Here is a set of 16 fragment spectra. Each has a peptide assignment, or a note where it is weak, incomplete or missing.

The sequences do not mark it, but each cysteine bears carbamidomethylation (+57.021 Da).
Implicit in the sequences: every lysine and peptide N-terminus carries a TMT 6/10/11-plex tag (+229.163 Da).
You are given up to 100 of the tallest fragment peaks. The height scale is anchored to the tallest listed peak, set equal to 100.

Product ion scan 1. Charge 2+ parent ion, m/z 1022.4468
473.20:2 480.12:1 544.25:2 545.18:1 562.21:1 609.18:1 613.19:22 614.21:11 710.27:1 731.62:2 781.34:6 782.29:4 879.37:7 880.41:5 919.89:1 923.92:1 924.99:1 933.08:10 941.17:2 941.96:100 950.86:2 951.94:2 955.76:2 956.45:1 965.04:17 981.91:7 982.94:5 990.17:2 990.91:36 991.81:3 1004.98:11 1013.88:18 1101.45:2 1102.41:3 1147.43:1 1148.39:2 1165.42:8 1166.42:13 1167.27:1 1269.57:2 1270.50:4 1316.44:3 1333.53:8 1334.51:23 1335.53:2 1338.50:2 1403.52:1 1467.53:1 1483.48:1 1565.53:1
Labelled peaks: no assignments
Interpretation: unknown

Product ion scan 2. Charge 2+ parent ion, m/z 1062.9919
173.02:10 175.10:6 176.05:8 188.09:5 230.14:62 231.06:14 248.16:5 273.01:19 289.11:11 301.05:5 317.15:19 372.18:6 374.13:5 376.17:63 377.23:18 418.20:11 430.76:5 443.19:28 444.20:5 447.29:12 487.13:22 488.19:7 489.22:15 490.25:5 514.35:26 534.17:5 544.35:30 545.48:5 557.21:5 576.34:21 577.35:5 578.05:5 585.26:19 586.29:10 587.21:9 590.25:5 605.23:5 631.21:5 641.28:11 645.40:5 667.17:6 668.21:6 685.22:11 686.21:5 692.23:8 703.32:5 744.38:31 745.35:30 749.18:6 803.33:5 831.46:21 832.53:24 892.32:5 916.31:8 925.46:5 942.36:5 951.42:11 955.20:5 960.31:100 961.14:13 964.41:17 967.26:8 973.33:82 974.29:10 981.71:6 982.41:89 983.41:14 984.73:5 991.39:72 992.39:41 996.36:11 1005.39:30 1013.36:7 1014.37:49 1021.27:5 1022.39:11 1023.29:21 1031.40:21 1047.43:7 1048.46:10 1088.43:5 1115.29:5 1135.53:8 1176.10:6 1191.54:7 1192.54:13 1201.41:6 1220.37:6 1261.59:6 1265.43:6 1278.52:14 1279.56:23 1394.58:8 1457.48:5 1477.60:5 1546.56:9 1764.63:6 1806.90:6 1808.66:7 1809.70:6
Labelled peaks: 376.17 y1; 489.22 y2; 576.34 y3; 744.38 y5; 831.46 y6; 960.31 y7; 1047.43 y8; 1191.54 y10; 1278.52 y11; 1808.66 y15; 317.15 b1; 418.20 b2; 585.26 b3; 991.39 b7; 942.36 y7-H2O; 1261.59 y11-NH3; 487.13 b3-H3PO4; 749.18 b5-H3PO4; 916.31 b6-H2O; 973.33 b7-H2O; 289.11 a1; 557.21 a3; 1014.37 precursor-H3PO4++; 377.23 y1 isotope; 488.19 b3-H3PO4 isotope; 490.25 y2 isotope; 577.35 y3 isotope; 586.29 b3 isotope; 961.14 y7 isotope; 974.29 b7-H2O isotope; 992.39 b7 isotope; 1809.70 y15 isotope
Interpretation: STS[+79.9663]M[+15.9949]DSGSSESPASLK
Certainty: fairly high, 95%

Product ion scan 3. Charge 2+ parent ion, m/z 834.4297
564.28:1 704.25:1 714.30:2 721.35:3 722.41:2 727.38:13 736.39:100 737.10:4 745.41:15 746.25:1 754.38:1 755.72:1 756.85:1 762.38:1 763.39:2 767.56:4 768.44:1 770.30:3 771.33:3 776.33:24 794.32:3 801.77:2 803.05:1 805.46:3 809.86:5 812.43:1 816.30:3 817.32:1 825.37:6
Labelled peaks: no assignments
Interpretation: not identified

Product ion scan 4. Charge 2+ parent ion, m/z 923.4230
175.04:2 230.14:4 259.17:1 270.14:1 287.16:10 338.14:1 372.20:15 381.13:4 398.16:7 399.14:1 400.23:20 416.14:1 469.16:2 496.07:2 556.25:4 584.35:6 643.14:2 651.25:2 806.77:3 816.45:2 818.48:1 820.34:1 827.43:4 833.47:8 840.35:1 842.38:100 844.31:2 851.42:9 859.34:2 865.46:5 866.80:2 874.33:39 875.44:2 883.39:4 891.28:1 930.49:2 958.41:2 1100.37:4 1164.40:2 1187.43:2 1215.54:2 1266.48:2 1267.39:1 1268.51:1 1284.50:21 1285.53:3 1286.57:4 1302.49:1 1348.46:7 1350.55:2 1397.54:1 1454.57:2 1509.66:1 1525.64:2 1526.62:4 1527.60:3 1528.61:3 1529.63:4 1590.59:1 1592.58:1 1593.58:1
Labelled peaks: 175.04 y1; 287.16 b1; 400.23 b2; 584.35 b4; 1350.55 b11; 381.13 y3-H2O; 398.16 y4-H3PO4; 643.14 y7-H3PO4; 1164.40 y11-H3PO4; 1348.46 y13-H3PO4; 827.43 b6-NH3; 372.20 a2; 816.45 a6; 930.49 a7; 874.33 precursor-H3PO4++
Interpretation: GLPSPYNM[+15.9949]SSAPGS[+79.9663]R
Certainty: fairly high, 90%
Alternative assignments: GLPSPYNM[+15.9949]SS[+79.9663]APGSR [very low, 5%]

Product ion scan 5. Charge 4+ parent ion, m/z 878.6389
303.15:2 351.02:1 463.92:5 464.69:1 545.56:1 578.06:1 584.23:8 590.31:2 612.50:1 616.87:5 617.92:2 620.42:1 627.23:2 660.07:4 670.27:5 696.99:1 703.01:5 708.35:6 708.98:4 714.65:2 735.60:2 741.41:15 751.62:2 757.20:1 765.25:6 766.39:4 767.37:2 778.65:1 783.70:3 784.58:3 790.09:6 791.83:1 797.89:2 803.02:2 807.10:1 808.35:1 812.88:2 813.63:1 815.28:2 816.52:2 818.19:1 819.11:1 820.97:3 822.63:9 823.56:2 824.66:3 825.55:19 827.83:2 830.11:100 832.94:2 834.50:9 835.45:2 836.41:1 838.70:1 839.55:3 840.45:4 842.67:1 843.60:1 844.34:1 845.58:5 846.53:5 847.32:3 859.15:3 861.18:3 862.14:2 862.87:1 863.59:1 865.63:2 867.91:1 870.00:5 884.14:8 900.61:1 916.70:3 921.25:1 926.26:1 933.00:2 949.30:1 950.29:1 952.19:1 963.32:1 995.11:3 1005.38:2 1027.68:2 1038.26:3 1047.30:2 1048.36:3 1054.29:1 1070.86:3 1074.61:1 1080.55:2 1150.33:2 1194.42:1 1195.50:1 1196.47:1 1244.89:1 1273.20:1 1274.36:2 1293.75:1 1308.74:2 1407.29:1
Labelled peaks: 765.25 y6; 1047.30 y8; 463.92 b4++; 741.41 b14+++; 822.63 b16+++; 830.11 y20-H3PO4+++ or y19+++
Interpretation: KLPEPLSWRS[+79.9663]DEEDEDS[+79.9663]DFGEEQR
Certainty: low, 55%
Alternative assignments: KLPEPLS[+79.9663]WRSDEEDEDS[+79.9663]DFGEEQR [very low, 35%]; KLPEPLS[+79.9663]WRS[+79.9663]DEEDEDSDFGEEQR [very low, 5%]

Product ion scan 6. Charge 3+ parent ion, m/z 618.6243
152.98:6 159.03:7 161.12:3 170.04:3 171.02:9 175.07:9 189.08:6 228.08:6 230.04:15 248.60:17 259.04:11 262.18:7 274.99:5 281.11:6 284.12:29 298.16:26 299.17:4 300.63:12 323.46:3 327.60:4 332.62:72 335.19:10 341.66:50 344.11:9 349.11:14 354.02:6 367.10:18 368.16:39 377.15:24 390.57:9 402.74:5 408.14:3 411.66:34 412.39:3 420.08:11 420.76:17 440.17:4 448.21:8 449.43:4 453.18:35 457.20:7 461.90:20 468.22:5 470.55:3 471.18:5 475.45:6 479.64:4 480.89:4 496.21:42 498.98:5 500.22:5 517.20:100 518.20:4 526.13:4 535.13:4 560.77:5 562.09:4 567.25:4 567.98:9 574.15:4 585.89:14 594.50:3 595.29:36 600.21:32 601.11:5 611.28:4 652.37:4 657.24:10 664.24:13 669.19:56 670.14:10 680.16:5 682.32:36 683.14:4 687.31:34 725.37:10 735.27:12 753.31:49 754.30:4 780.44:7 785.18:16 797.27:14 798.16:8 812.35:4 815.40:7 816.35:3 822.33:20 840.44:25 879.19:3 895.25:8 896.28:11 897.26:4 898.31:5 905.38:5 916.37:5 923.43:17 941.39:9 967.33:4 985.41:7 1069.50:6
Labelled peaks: 175.07 y1; 262.18 y2; 349.11 y3; 420.08 y4; 517.20 y5; 259.04 y5++; 785.18 y7; 457.20 y8++; 367.10 b1; 496.21 b2; 248.60 b2++; 595.29 b3; 298.16 b3++; 682.32 b4; 341.66 b4++; 377.15 b5++; 420.76 b6++; 941.39 b7; 471.18 b7++; 1069.50 b8; 669.19 b10++; 797.27 b13++; 600.21 y6-H3PO4; 300.63 y6-H3PO4++; 687.31 y7-H3PO4; 344.11 y7-H3PO4++; 815.40 y8-H3PO4; 896.28 y8-NH3; 408.14 y8-H3PO4++; 916.37 y9-H3PO4; 664.24 b4-H2O; 822.33 b6-H2O; 923.43 b7-H2O; 468.22 a2; 567.25 a3; 725.37 a5; 735.27 y14-H2O++ or b5-H2O; 753.31 b5 or b12++; 840.44 b6 or b14++; 585.89 precursor-H3PO4+++; 518.20 y5 isotope; 601.11 y6-H3PO4 isotope; 683.14 b4 isotope; 816.35 y8-H3PO4 isotope; 897.26 y8-NH3 isotope
Interpretation: HEVSASTQST[+79.9663]PASSR
Certainty: fairly high, 95%

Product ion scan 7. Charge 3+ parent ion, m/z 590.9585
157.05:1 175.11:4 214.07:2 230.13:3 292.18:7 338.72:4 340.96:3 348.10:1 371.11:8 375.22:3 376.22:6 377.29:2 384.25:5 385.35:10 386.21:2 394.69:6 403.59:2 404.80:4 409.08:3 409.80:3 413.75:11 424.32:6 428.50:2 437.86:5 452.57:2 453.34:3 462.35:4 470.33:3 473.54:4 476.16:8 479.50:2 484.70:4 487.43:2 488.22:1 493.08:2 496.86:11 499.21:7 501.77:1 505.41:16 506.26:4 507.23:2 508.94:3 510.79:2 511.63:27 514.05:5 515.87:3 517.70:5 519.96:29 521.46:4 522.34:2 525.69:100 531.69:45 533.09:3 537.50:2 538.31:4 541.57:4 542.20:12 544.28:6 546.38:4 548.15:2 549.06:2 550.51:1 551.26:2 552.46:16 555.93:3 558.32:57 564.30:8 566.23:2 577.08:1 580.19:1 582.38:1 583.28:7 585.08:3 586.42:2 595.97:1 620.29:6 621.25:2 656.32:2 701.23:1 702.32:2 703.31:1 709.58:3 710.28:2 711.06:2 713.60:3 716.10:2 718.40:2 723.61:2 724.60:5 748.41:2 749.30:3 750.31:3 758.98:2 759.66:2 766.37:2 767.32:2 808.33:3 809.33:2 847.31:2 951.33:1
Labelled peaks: 175.11 y1; 385.35 y3; 413.75 y7++; 496.86 y9-H3PO4++; 583.28 b3-H3PO4; 292.18 b3-H3PO4++; 424.32 b5-H3PO4++; 558.32 precursor-H3PO4+++
Interpretation: RQS[+79.9663]PS[+79.9663]PSTRPIR
Certainty: fairly high, 85%
Alternative assignments: RQS[+79.9663]PSPS[+79.9663]TRPIR [very low, 5%]; RQS[+79.9663]PSPST[+79.9663]RPIR [very low, 5%]

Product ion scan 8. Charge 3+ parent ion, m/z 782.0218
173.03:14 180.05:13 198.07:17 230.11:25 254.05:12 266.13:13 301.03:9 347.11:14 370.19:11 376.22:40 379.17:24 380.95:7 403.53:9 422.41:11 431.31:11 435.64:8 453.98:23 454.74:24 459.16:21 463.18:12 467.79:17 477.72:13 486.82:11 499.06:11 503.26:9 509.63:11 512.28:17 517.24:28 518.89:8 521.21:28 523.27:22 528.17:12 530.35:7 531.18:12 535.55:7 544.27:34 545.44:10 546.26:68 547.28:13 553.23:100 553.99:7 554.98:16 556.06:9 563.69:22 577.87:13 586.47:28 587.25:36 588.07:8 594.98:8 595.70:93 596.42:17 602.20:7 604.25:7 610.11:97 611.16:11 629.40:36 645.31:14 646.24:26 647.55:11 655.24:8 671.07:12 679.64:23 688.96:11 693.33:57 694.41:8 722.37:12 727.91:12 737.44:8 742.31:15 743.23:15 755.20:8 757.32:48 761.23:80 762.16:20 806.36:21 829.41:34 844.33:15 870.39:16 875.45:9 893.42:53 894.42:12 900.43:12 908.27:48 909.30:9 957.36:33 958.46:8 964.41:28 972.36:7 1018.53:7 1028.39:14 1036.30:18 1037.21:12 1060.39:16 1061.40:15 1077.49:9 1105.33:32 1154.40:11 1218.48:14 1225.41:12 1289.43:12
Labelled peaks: 376.22 y1; 523.27 y2; 610.11 y3; 757.32 y4; 379.17 y4++; 870.39 y5; 435.64 y5++; 957.36 y6; 1028.39 y7; 655.24 y9++; 972.36 y14++; 301.03 b1; 517.24 b3; 646.24 b4; 761.23 b5; 908.27 b6; 1036.30 b7; 518.89 b7++; 602.20 b8++; 1105.33 b8-H3PO4; 553.23 b8-H3PO4++; 1218.48 b9-H3PO4; 645.31 b10-H3PO4++; 688.96 b11-H3PO4++; 611.16 y3 isotope; 762.16 b5 isotope; 909.30 b6 isotope; 958.46 y6 isotope; 1037.21 b7 isotope
Interpretation: ATDEDM[+15.9949]QS[+79.9663]LASLM[+15.9949]SM[+15.9949]K
Certainty: high, 99%

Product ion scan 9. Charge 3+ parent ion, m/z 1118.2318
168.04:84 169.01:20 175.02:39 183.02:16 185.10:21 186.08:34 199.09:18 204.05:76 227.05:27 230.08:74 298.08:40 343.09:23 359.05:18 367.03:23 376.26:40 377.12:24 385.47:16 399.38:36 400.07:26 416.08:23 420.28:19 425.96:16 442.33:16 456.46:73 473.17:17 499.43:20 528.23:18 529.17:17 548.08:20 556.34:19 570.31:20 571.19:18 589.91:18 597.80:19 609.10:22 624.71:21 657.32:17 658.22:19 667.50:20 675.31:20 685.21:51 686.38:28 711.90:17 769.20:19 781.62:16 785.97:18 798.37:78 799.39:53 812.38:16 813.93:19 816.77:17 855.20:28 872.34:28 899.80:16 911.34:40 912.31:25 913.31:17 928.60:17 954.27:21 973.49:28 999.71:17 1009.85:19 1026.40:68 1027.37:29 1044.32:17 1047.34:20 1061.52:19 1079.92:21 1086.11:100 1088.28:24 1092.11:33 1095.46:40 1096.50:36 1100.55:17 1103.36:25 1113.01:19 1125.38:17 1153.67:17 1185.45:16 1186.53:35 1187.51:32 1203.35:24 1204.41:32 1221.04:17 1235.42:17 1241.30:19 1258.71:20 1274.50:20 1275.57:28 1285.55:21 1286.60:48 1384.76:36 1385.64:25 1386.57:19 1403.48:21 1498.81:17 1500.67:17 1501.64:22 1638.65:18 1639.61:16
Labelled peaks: 175.02 y1; 416.08 y3; 657.32 y5; 872.34 y7; 973.49 y8; 1203.35 y10; 1274.50 y11; 1403.48 y12; 1500.67 y13; 928.60 y16++; 343.09 b1; 400.07 b2; 570.31 b4; 685.21 b5; 798.37 b6; 911.34 b7; 1026.40 b8; 1186.53 b9; 1285.55 b10; 1384.76 b11; 1241.30 b21++; 1185.45 y10-H2O; 1235.42 b22-H3PO4++; 1275.57 b22-H2O++; 686.38 b5 isotope; 912.31 b7 isotope; 1027.37 b8 isotope; 1187.51 b9 isotope; 1385.64 b11 isotope
Interpretation: LGVADIIDCVVLTSS[+79.9663]PEATETSQQLQLR
Certainty: medium, 70%
Alternative assignments: LGVADIIDCVVLTS[+79.9663]SPEATETSQQLQLR [very low, 20%]; LGVADIIDCVVLT[+79.9663]SSPEATETSQQLQLR [very low, 10%]

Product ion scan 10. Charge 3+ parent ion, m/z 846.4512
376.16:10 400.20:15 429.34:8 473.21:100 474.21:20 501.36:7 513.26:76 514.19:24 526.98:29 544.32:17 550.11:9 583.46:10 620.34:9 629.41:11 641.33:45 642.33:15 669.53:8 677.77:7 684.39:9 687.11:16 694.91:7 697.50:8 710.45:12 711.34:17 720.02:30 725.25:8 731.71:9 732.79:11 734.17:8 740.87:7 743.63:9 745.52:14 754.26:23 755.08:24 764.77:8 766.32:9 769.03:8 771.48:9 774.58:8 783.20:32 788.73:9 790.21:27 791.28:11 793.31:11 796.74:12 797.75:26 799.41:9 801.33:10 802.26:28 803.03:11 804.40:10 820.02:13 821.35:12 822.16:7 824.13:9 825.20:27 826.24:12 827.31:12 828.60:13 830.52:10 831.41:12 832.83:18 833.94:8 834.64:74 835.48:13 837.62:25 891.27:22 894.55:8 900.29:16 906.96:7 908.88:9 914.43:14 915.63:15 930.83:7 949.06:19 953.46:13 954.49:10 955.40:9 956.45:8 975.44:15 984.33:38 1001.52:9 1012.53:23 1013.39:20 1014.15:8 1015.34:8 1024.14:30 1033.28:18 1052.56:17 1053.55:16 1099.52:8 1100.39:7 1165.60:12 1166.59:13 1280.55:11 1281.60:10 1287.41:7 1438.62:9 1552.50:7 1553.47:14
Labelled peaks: 376.16 y1; 473.21 y2; 544.32 y3; 641.33 y4; 955.40 y6; 1012.53 y7; 1099.52 y8; 629.41 y10++; 793.31 y13++; 400.20 b2; 513.26 b3; 953.46 b8; 1052.56 b9; 1165.60 b10; 583.46 b10++; 669.53 b12++; 720.02 b13++; 949.06 b17++; 710.45 y5-H3PO4; 429.34 y6-H3PO4++; 914.43 y7-H3PO4; 1001.52 y8-H3PO4; 501.36 y8-H3PO4++; 677.77 y11-H2O++; 915.63 y17-H3PO4++; 783.20 b15-H2O++; 984.33 b19-H3PO4++; 1024.14 b19-H2O++; 474.21 y2 isotope; 514.19 b3 isotope; 642.33 y4 isotope; 954.49 b8 isotope
Interpretation: GLLPGGTQVLDGTSGFS[+79.9663]PAPK
Certainty: high, 98%

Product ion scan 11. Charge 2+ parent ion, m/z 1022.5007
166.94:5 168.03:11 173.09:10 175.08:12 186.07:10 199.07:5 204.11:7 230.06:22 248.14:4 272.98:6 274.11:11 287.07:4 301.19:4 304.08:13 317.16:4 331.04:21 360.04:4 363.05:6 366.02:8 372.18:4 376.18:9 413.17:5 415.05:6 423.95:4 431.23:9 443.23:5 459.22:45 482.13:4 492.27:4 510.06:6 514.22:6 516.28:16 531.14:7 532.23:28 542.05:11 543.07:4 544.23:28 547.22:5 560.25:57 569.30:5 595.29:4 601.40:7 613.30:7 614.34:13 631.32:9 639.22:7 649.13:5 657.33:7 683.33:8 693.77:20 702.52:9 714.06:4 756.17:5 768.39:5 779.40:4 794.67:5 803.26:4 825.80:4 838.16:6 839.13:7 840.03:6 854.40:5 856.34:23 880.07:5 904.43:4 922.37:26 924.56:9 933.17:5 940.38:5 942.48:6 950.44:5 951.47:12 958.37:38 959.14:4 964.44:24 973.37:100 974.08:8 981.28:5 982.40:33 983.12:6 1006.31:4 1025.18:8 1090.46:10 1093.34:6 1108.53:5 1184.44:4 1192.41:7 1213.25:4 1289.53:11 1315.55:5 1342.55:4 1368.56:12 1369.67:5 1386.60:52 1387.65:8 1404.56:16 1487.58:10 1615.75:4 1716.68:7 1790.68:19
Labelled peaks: 175.08 y1; 304.08 y2; 631.32 y5; 856.34 y7; 331.04 b1; 459.22 b2; 560.25 b3; 657.33 b4; 287.07 y2-NH3; 415.05 y3-H2O; 613.30 y5-H2O; 1093.34 y10-H3PO4; 547.22 y10-H3PO4++; 1192.41 y11-H3PO4; 1289.53 y12-H3PO4; 1386.60 y13-H3PO4; 693.77 y13-H3PO4++; 1487.58 y14-H3PO4; 1615.75 y15-H3PO4; 639.22 b4-H2O; 922.37 b7-H3PO4; 1090.46 b9-H3PO4; 1315.55 b11-H3PO4; 431.23 a2; 532.23 a3; 973.37 precursor-H3PO4++
Interpretation: TQTPPVS[+79.9663]PAPQPTEER
Certainty: high, 98%

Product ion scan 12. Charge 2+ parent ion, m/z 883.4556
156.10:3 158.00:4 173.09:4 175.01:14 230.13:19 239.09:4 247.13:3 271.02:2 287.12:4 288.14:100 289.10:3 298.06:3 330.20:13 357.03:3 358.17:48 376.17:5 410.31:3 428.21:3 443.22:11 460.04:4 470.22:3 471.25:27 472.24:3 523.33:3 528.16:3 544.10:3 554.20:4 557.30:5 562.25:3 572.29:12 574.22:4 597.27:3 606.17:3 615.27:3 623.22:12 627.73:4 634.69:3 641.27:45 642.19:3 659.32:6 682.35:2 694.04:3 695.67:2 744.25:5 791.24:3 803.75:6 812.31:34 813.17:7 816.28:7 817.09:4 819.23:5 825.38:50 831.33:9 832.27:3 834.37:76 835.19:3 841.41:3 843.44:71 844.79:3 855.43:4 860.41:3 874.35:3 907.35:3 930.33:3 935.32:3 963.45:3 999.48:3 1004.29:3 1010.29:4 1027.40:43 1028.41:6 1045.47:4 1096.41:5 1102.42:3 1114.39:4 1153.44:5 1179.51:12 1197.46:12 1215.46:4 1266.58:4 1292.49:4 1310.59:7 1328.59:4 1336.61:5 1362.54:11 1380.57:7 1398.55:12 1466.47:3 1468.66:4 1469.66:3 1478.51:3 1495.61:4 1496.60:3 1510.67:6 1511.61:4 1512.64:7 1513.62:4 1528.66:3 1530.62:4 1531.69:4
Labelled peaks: 175.01 y1; 288.14 y2; 574.22 y5; 744.25 y7; 831.33 y8; 1027.40 y10; 358.17 b1; 471.25 b2; 572.29 b3; 935.32 b6; 158.00 y1-NH3; 557.30 y5-NH3; 1096.41 y11-H3PO4; 1197.46 y12-H3PO4; 1310.59 y13-H3PO4; 554.20 b3-H2O; 641.27 b4-H3PO4; 819.23 b5-NH3; 1380.57 b12-H3PO4; 330.20 a1; 443.22 a2; 907.35 a6; 834.37 precursor-H3PO4++; 472.24 b2 isotope; 642.19 b4-H3PO4 isotope; 832.27 y8 isotope; 1028.41 y10 isotope
Interpretation: QITS[+79.9663]PVSGINGDIR
Certainty: low, 50%
Alternative assignments: QITSPVS[+79.9663]GINGDIR [low, 50%]

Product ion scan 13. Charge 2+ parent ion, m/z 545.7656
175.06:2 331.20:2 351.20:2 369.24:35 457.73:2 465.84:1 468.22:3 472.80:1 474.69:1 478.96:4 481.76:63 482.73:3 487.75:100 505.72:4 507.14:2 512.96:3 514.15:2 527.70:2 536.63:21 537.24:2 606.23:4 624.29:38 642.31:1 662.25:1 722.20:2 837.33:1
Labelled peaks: 175.06 y1; 369.24 y3; 331.20 b1; 468.22 b2; 351.20 y3-H2O; 606.23 y5-NH3; 662.25 y6-H3PO4; 537.24 b3-H2O; 624.29 b4-H3PO4; 536.63 precursor-H2O++
Interpretation: THSS[+79.9663]PPR
Certainty: fairly high, 95%

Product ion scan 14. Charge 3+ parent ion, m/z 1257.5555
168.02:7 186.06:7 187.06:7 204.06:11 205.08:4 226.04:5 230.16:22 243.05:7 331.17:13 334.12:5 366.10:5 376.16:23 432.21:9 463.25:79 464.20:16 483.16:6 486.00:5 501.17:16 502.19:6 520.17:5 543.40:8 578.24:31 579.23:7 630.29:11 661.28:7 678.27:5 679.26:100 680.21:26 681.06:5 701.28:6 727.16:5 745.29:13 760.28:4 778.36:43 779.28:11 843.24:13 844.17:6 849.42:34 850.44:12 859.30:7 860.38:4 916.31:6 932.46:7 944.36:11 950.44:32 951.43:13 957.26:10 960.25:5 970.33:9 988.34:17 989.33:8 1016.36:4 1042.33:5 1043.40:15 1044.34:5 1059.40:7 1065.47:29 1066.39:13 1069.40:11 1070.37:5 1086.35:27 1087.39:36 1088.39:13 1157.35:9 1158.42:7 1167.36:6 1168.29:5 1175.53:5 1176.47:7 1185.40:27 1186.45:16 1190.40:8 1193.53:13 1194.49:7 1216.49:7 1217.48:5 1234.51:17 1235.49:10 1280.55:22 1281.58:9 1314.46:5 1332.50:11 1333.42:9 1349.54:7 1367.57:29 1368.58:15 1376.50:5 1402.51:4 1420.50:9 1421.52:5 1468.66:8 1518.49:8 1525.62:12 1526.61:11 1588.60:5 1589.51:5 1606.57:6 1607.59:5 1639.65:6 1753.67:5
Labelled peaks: 376.16 y1; 463.25 y2; 578.24 y3; 679.26 y4; 778.36 y5; 849.42 y6; 950.44 y7; 1065.47 y8; 1193.53 y9; 1280.55 y10; 1367.57 y11; 1468.66 y12; 1525.62 y13; 1639.65 y14; 1753.67 y15; 331.17 b1; 432.21 b2; 843.24 b5; 957.26 b6; 1086.35 b7; 1185.40 b8; 1332.50 b9; 1518.49 b11; 1589.51 b12; 661.28 y4-H2O; 1175.53 y9-H2O; 1176.47 y9-NH3; 1349.54 y11-H2O; 501.17 b3-H3PO4; 630.29 b4-H3PO4; 745.29 b5-H3PO4; 859.30 b6-H3PO4; 988.34 b7-H3PO4; 1069.40 b7-NH3; 1087.39 b8-H3PO4; 1167.36 b8-H2O; 1234.51 b9-H3PO4; 1314.46 b9-H2O; 1420.50 b11-H3PO4; 1606.57 b13-H3PO4; 960.25 b16-H3PO4++; 464.20 y2 isotope; 502.19 b3-H3PO4 isotope; 579.23 y3 isotope; 680.21 y4 isotope; 779.28 y5 isotope; 844.17 b5 isotope; 850.44 y6 isotope; 860.38 b6-H3PO4 isotope; 951.43 y7 isotope; 989.33 b7-H3PO4 isotope; 1070.37 b7-NH3 isotope; 1088.39 b8-H3PO4 isotope; 1186.45 b8 isotope; 1194.49 y9 isotope; 1235.49 b9-H3PO4 isotope; 1281.58 y10 isotope; 1333.42 b9 isotope; 1368.58 y11 isotope; 1421.52 b11-H3PO4 isotope; 1526.61 y13 isotope; 1607.59 b13-H3PO4 isotope
Interpretation: TTS[+79.9663]EDNEVFGEADANQNNGTSSQDTAVTDSK
Certainty: fairly high, 95%

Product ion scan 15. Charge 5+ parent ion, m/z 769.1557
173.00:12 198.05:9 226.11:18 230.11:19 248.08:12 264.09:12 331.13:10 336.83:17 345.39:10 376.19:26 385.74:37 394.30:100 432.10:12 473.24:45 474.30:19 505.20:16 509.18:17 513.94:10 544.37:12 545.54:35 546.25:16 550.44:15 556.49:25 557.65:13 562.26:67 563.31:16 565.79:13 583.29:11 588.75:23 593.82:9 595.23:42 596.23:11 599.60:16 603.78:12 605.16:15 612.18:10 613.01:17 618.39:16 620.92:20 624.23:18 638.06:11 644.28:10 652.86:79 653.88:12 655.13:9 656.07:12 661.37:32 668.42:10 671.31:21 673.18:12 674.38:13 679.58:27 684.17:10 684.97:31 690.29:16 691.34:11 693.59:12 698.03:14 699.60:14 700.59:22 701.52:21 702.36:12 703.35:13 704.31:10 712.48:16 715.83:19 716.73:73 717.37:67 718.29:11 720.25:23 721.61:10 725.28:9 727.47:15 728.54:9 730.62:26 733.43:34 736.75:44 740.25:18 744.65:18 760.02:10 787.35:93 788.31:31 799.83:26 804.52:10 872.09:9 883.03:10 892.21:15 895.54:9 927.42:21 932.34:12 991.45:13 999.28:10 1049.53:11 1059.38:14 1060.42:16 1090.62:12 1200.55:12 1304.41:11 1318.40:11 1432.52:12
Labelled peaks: 376.19 y1; 505.20 y2; 562.26 y3; 690.29 y4; 787.35 y5; 394.30 y5++; 473.24 y7++; 1060.42 y8; 644.28 b3; 1090.62 b7; 545.54 b7++; 595.23 b8++; 1304.41 b9; 652.86 b9++; 1432.52 b10; 716.73 b10++; 1200.55 y10-H2O; 799.83 b12-H3PO4++; 991.45 b16-H3PO4++; 927.42 b15-H3PO4++ or y7-H2O; 563.31 y3 isotope; 788.31 y5 isotope
Interpretation: REESPM[+15.9949]DVDQPS[+79.9663]PSAQDTQSIASDGTPQGEK
Certainty: medium, 80%
Alternative assignments: REESPM[+15.9949]DVDQPSPS[+79.9663]AQDTQSIASDGTPQGEK [very low, 5%]

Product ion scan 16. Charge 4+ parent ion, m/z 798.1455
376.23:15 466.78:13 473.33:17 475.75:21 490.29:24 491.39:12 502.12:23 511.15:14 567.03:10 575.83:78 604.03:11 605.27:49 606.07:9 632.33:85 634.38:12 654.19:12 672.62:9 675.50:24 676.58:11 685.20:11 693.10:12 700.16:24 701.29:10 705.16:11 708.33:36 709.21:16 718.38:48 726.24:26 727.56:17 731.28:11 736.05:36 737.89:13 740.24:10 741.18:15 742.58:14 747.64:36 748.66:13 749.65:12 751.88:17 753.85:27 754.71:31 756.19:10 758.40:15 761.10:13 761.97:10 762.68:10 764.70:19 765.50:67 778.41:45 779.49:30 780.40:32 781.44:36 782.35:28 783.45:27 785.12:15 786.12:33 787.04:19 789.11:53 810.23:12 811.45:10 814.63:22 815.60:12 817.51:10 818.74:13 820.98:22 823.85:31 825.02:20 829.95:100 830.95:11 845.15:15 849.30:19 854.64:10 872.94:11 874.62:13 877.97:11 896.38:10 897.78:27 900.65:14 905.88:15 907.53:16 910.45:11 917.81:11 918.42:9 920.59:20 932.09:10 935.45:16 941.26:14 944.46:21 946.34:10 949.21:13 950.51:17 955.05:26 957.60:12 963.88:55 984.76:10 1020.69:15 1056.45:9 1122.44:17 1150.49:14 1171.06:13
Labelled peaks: 376.23 y1; 490.29 y2; 605.27 y3; 718.38 y4; 781.44 y13++; 829.95 y14++; 920.59 y15++; 963.88 y16++; 502.12 b3; 849.30 b6; 950.51 b7; 1150.49 b9; 944.46 b16++; 1020.69 y17++ or b18-H2O++; 1171.06 y20++ or b21-H2O++; 606.07 y3 isotope
Interpretation: TGNAYLTAELST[+79.9663]PDGSVADGEILDNK
Certainty: medium, 65%
Alternative assignments: TGNAYLTAELS[+79.9663]TPDGSVADGEILDNK [very low, 20%]; TGNAYLTAELSTPDGS[+79.9663]VADGEILDNK [very low, 10%]

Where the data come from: Organism(s): Homo sapiens. The study asks how the liver proteome and phosphoproteome change when chronic hepatitis C is treated with direct-acting antivirals. Paired liver biopsies from 8 patients, taken before and immediately after treatment, were TMT-labelled and analysed for global proteins and phosphopeptides. MS used: Orbitrap Fusion. Fragments were measured at unit resolution, so match them within 0.5 m/z.